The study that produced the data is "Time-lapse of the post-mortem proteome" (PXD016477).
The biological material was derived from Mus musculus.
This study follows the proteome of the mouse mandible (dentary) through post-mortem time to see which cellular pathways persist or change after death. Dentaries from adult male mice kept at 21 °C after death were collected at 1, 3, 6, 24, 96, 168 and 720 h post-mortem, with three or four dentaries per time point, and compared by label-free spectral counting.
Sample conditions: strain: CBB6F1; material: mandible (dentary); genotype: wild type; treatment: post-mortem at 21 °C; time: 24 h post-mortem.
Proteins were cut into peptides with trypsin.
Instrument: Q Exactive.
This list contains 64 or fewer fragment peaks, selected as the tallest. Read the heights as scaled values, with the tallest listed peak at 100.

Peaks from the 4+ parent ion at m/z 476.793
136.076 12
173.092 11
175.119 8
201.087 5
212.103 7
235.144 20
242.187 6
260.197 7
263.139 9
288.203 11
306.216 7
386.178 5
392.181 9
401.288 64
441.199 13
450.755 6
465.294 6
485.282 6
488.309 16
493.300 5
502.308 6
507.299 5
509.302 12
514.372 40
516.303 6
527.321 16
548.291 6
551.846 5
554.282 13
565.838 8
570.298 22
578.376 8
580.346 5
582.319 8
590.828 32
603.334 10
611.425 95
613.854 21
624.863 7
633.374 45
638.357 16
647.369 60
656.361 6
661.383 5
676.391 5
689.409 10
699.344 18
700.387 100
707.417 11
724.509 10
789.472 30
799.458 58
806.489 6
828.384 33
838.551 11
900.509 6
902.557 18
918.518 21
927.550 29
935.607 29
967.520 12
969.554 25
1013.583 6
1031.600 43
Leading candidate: YVELKKAHPNLPILIR
Match probability: 0.99
Modified residues: none; Molecular formula: C90H150N24O21; Protein match: NADH dehydrogenase [ubiquinone] 1 alpha subcomplex subunit 2 (Ndufa2, Q9CQ75); Precursor neutral mass: 1903.143 Da; Residues whose order the peaks leave open: Y1-V2, L4-H8
Peaks accounted for: 611.425 is y5, 401.288 is y3, 647.369 is b11^2, 514.372 is y4, 590.828 is b10^2, 935.607 is y8, 969.554 is b8, 235.144 is a2, 136.076 is imm Y, 288.203 is y2, 838.551 is y7, 724.509 is y6, 263.139 is b2, 392.181 is b3, 175.119 is y1, 582.319 is b10-NH3^2, 212.103 is internal PN, 306.216 is y5^2, 485.282 is b8^2, 465.294 is internal KKAH, 242.187 is internal LK